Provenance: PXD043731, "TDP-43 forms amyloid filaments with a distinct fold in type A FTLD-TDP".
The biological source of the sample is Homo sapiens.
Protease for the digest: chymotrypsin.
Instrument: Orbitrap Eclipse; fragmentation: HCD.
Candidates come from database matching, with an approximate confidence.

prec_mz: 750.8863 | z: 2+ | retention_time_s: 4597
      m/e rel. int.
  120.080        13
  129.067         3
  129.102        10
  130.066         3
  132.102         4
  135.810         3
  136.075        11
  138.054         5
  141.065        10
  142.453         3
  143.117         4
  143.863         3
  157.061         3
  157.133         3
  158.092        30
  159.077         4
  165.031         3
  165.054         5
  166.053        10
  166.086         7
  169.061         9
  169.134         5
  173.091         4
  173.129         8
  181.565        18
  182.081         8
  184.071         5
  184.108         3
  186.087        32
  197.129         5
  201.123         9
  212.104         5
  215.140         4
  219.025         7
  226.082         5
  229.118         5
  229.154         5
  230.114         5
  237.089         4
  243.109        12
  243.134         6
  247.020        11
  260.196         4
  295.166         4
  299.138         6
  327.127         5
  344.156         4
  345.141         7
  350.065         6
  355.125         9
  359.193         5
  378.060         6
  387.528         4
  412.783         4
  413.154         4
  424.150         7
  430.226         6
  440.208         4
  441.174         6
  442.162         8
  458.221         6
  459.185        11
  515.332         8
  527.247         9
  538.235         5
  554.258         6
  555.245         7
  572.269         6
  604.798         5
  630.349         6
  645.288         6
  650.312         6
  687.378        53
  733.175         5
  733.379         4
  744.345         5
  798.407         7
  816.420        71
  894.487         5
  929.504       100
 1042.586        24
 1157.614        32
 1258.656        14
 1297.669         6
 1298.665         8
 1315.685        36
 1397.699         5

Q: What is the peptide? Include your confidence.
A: NAGTDILEGDRLGGL
P(correct): 0.99

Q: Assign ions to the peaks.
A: 129.067 internal AG | 132.102 y1 | 141.065 internal GT-H2O | 158.092 a2 | 159.077 internal GT | 169.061 b2-NH3 | 186.087 b2 | 201.123 internal DI-CO | 212.104 internal AGT-H2O | 215.140 internal LE-CO | 226.082 b3-NH3 | 229.118 internal DI | 230.114 internal AGT | 243.109 b3 | 243.134 internal LE | 327.127 b4-NH3 | 344.156 b4 | 345.141 internal AGTD | 441.174 b5-H2O | 442.162 b5-NH3 | 459.185 b5 | 515.332 y5 | 554.258 b6-H2O | 555.245 b6-NH3 | 572.269 b6 | 630.349 y6 | 687.378 y7 | 798.407 y8-H2O | 816.420 y8 | 929.504 y9 | 1042.586 y10 | 1157.614 y11 | 1258.656 y12 | 1297.669 y13-H2O | 1298.665 y13-NH3 | 1315.685 y13

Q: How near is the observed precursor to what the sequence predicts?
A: The m/z should be 750.8863 in theory, so the error is 0.0 ppm.

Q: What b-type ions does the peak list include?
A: b2, b3, b4, b5 and b6.

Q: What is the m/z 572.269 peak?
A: m/z 572.269 is labelled b6, which refers to the first 6 residues (NAGTDI), charge 1+.